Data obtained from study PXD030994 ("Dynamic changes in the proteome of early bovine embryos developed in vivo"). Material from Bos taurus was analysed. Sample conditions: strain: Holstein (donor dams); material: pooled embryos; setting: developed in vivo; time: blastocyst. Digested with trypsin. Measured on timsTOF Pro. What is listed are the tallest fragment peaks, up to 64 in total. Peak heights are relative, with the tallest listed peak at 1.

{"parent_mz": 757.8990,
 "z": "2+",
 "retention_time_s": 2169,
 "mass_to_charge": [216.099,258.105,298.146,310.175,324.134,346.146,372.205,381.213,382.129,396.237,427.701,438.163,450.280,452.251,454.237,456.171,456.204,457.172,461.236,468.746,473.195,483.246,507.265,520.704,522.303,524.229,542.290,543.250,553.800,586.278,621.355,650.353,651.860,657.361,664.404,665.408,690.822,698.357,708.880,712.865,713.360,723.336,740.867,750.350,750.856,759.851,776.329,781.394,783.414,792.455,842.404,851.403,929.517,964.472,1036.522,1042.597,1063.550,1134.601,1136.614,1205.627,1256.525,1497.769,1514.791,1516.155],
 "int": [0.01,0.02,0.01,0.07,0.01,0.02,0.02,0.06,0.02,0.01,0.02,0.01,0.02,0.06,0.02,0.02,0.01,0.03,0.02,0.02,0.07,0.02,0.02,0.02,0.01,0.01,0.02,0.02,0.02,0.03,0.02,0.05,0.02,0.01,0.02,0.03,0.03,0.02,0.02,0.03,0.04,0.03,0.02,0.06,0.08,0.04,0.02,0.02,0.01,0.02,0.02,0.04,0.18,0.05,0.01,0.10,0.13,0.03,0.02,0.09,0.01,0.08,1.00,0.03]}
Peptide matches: {"TNEQIHQLVAAYK": "99%"}
Formula: C67H107N19O21; Calculated mass: 1513.7889 Da; Error: -3.6 ppm; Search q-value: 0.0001; From protein: Annexin A6 (ANXA6, P79134); Position in protein: 123-135; Order not fixed by the main ion series: T1-N2, E3-Q4, Y12-K13
Fragment annotation: 216.099 b2, 310.175 y2, 381.213 y3, 452.251 y4, 456.171 b4-NH3, 473.195 b4, 507.265 internal-QIHQ, 586.278 b5, 650.353 y11++, 664.404 y6, 723.336 b6, 792.455 y7, 851.403 b7, 929.517 y8, 964.472 b8, 1042.597 y9, 1063.550 b9, 1134.601 b10, 1205.627 b11, 1514.791 prec